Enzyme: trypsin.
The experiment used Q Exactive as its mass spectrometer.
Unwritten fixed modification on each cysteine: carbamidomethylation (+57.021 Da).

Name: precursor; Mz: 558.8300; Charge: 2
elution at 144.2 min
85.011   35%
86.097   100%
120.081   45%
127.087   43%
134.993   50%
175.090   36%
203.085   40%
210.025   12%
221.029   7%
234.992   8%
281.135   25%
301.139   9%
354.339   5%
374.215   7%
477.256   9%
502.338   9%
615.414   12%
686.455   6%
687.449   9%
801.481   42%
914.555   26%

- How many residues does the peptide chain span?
  Length: 10 residues.

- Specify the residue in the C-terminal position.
  Residue: arginine (R).

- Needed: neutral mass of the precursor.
  1115.645 Da, obtained as 2 × (m/z − 1.00728).

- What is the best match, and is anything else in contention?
  AMLDALTLLR (prob. 90%)

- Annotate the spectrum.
  86.097 is imm L/I | 175.090 is a(2) | 203.085 is b(2) | 502.338 is y(4) | 615.414 is y(5) | 686.455 is y(6) | 801.481 is y(7) | 914.555 is y(8)

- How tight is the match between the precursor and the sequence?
  From the calculated m/z, 558.8259, an error of +7.3 ppm follows.

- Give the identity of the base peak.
  The ion imm L/I gives the peak at m/z 86.097; it corresponds to the immonium ion of leucine or isoleucine.